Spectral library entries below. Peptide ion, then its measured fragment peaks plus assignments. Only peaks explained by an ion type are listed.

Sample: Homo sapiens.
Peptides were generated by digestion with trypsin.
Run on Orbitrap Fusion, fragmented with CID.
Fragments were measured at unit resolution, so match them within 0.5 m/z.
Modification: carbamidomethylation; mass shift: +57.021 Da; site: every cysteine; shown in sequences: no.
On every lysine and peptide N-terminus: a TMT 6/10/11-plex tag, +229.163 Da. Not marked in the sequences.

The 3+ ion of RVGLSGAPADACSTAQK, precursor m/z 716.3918
376.16 → 0.132 <y1>, 435.67 → 0.071 <b7^2>, 484.22 → 0.059 <b8^2>, 487.22 → 0.065 <y2-17>, 504.31 → 0.202 <y2>, 575.25 → 0.177 <y3>, 577.38 → 1.000 <b10^2>, 612.72 → 0.174 <b11^2>, 639.30 → 0.079 <y10^2>, 693.06 → 0.383 <b12^2>
710.45 → 0.144 <prec-18^3>, 736.54 → 0.120 <b13^2>, 763.42 → 0.192 <y5>, 778.12 → 0.170 <b14-18^2>, 787.05 → 0.193 <b14^2>, 813.40 → 0.075 <b15-18^2>, 822.43 → 0.225 <b15^2>, 870.43 → 0.114 <b7>, 886.55 → 0.207 <b16^2>, 923.42 → 0.100 <y6>
994.49 → 0.344 <y7>, 995.51 → 0.229 <y7 isotope>, 1153.53 → 0.054 <b10>
Conf.: secure